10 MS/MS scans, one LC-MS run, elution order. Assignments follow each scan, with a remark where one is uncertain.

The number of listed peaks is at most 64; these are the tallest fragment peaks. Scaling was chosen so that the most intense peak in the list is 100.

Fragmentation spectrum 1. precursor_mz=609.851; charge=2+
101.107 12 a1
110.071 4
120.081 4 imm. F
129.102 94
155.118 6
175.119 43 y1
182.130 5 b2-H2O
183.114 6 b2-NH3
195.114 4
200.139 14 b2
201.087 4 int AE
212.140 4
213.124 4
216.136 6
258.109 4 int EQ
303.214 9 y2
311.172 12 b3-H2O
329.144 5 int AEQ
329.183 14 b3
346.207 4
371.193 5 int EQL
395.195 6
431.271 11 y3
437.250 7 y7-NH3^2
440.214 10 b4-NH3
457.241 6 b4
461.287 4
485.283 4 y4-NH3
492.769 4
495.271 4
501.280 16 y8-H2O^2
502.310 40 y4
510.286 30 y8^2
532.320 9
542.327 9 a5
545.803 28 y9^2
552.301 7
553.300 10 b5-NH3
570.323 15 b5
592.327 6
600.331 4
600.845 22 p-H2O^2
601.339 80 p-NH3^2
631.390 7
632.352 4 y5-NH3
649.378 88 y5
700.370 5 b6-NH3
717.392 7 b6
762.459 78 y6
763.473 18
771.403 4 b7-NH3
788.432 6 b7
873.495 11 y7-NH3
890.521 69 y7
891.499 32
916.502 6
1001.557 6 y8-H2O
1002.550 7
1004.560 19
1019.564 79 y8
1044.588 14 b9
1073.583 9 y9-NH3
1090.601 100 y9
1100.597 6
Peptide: KAEQLFAQKR 99%
PTMs: none
Matched intensity: 77%
Organism: Akkermansia muciniphila

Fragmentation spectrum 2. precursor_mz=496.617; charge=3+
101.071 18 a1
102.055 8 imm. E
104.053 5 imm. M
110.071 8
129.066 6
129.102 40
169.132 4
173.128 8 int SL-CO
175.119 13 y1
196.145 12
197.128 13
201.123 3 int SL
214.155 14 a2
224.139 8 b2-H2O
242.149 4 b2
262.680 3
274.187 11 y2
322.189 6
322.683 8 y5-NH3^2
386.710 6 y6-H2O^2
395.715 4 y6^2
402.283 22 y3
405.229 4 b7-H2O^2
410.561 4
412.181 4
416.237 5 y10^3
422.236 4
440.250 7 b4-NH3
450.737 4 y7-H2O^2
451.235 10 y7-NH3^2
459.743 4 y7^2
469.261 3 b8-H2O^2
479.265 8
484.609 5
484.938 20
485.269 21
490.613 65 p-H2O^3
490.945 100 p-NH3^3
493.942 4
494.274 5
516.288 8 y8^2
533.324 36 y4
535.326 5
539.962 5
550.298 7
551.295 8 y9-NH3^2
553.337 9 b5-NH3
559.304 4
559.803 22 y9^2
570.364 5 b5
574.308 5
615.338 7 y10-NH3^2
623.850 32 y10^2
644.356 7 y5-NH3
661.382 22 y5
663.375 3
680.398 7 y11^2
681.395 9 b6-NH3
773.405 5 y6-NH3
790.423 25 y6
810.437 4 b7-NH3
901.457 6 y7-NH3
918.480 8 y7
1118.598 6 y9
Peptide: QLKSLQEQMKVR 99%
PTMs: none
Matched intensity: 74%
Organism: Akkermansia muciniphila

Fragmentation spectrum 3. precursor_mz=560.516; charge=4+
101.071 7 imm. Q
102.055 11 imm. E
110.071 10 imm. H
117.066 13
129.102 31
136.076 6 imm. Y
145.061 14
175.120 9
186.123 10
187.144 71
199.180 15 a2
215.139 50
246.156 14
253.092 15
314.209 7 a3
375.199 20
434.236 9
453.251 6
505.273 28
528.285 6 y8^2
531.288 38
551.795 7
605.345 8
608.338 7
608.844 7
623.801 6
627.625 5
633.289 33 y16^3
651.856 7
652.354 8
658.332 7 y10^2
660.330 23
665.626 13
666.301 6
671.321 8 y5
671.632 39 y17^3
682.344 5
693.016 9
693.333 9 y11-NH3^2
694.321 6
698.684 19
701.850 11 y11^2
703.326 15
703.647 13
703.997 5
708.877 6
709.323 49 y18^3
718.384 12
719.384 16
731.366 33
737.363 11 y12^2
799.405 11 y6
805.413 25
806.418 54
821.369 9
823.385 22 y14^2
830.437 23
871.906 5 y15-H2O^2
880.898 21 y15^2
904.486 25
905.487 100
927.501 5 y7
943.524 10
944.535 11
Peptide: IIDHDGDASMEQKKREGYF 99%
PTMs: none
Matched intensity: 26%
Organism: Akkermansia muciniphila
Likely interfering peptide: GSGDRYGQNSSGKLVAEGVEAR, 4+, precursor 560.03. Ions: b2 (145.061) | y1 (175.120) | y2 (246.156) | y3 (375.199) | y5 (531.288) | y6 (660.330) | y7 (731.366) | y8 (830.437) | y9 (943.524)

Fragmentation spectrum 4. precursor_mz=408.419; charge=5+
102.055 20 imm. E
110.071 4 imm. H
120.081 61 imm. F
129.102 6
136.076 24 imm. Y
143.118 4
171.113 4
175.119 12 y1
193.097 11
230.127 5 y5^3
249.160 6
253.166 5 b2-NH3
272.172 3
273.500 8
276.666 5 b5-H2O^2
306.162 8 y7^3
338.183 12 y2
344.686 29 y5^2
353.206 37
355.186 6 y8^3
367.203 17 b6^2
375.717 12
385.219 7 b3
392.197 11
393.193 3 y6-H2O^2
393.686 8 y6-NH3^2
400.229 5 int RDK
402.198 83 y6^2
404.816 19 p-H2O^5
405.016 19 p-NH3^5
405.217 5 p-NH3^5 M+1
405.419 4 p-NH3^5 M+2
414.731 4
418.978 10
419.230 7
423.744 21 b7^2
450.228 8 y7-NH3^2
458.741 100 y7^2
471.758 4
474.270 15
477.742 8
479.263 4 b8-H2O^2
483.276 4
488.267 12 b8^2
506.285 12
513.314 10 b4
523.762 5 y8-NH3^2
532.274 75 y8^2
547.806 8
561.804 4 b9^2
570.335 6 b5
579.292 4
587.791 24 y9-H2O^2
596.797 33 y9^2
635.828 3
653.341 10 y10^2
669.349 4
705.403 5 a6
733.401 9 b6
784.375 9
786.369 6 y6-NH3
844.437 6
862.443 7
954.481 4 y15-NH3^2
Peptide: LRDKGYIEFLDRGHYR 99%
PTMs: none
Matched intensity: 77%
Organism: Akkermansia muciniphila

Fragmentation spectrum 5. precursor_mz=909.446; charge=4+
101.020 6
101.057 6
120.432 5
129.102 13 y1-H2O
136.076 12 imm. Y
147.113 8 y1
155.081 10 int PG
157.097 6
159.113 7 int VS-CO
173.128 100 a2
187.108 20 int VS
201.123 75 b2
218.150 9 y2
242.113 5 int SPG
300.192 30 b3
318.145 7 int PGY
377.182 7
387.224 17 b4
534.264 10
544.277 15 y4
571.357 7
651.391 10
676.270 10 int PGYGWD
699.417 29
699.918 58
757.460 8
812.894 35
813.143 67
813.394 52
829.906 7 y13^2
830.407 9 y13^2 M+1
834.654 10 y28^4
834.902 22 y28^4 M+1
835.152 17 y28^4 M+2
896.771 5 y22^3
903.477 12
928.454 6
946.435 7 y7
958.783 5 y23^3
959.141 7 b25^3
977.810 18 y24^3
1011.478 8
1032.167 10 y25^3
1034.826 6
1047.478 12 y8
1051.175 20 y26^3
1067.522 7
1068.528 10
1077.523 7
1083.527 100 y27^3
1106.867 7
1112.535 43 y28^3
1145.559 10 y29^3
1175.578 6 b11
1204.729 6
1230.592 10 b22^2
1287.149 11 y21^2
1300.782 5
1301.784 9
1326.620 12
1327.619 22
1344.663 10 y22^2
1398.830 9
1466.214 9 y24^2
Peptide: SIVSPGYGWDLGELNRMTPEEKKTWTDYYAK 99%
PTMs: none
Matched intensity: 61%
Organism: Akkermansia muciniphila
Likely interfering peptide: YRVDGALYEMQPPPVHLSVPVISR, 3+, precursor 908.48. Ions: b4 (534.264) | y5 (571.357) | y7 (757.460) | b9 (1067.522) | y12 (1300.782) | b11 (1326.620)

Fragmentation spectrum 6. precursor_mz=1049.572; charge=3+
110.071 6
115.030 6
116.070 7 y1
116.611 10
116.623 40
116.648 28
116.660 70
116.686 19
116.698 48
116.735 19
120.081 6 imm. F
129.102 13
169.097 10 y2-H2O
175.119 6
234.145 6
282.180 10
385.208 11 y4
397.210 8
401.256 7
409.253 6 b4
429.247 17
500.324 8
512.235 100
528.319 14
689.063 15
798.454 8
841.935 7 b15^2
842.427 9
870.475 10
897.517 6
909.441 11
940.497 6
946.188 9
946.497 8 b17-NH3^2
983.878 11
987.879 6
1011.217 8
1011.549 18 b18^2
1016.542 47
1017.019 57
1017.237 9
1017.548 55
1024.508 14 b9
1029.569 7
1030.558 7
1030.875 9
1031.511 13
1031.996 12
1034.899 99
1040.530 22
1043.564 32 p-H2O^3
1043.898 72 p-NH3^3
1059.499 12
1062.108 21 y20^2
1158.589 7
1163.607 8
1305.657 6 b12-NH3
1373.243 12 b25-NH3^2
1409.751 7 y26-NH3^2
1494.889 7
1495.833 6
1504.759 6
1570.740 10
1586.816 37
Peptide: TPLPENTRDNALGFRLILSSERPAIPTAP 60%

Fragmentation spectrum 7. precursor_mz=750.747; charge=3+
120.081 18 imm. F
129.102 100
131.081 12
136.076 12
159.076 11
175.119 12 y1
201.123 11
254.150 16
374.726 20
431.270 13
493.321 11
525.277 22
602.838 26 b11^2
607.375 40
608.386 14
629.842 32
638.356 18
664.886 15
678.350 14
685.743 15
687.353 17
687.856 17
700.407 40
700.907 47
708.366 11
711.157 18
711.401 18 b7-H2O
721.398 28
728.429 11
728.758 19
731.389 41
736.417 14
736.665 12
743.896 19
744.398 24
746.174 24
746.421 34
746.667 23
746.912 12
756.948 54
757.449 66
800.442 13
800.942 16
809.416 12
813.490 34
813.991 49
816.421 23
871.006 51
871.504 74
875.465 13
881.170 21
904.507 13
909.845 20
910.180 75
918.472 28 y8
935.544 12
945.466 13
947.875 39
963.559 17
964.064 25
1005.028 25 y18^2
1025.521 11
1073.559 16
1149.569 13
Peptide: KITIDSATLFNKGLEMIEAR 60%

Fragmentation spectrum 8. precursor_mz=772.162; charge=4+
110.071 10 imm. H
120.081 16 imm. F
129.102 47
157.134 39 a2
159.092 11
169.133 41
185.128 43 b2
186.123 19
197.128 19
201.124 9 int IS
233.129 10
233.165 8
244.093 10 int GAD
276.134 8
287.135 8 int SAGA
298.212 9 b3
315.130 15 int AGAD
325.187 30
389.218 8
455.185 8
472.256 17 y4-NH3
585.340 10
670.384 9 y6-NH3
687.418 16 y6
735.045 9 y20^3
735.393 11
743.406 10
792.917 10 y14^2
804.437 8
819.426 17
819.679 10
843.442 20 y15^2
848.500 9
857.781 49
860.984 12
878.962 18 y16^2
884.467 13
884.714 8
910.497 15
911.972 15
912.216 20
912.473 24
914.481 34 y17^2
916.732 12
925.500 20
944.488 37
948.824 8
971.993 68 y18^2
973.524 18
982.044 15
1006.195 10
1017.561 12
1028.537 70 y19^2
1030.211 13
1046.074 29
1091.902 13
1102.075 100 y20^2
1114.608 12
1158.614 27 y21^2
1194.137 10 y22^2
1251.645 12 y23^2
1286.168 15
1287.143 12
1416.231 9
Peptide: ALISAGADALFIDAATGHTTRVMDVVSNLR 90%
PTMs: none
Matched intensity: 46%
Organism: Akkermansia muciniphila

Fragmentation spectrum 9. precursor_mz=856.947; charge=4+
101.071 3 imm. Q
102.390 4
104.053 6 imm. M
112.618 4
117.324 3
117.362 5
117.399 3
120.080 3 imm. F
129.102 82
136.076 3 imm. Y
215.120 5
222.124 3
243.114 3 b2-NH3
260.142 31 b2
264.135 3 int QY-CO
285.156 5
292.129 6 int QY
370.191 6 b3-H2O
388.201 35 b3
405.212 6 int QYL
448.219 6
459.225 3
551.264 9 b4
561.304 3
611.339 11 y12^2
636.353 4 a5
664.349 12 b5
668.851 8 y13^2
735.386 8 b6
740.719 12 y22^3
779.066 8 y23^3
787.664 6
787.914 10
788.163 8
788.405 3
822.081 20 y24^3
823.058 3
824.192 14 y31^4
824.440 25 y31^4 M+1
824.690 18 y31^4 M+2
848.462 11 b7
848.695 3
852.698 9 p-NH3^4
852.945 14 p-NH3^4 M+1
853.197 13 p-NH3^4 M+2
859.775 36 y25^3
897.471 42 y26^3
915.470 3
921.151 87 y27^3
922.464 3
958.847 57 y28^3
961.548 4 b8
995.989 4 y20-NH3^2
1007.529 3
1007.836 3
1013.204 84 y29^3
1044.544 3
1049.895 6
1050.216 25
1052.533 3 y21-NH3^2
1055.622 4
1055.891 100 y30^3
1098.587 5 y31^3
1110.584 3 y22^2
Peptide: MKQYLALLEDVLSNGAGREDRTGTGTIGVFGR 90%
PTMs: none
Matched intensity: 78%
Organism: Akkermansia muciniphila

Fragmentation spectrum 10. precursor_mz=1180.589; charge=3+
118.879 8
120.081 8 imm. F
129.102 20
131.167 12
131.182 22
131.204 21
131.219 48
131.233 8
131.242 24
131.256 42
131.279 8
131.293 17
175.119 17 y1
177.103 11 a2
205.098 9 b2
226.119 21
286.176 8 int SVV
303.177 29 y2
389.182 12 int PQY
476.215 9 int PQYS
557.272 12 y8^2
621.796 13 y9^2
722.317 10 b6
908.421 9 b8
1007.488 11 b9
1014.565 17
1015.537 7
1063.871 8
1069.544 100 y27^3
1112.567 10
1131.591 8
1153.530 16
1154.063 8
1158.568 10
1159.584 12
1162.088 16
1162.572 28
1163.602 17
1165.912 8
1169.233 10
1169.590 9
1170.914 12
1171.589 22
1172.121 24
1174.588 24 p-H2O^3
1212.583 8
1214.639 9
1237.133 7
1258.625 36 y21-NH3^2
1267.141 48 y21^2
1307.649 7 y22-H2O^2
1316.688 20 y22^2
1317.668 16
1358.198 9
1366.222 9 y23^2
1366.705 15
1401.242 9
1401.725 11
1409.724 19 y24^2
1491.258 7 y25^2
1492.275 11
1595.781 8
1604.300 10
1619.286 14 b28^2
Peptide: GFEPQYSVVPIPGTSPARWVEEFYRQSEQR 90%
PTMs: none
Matched intensity: 42%
Organism: Akkermansia muciniphila

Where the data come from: Sample organism: Akkermansia muciniphila ATCC BAA-835. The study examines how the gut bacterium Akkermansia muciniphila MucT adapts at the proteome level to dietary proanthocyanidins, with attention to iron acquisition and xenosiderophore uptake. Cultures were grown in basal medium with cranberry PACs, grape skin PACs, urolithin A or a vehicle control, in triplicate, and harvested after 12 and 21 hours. The enzyme used for digestion was trypsin. Peptides were fragmented with HCD and the spectra were recorded on Orbitrap Exploris 480.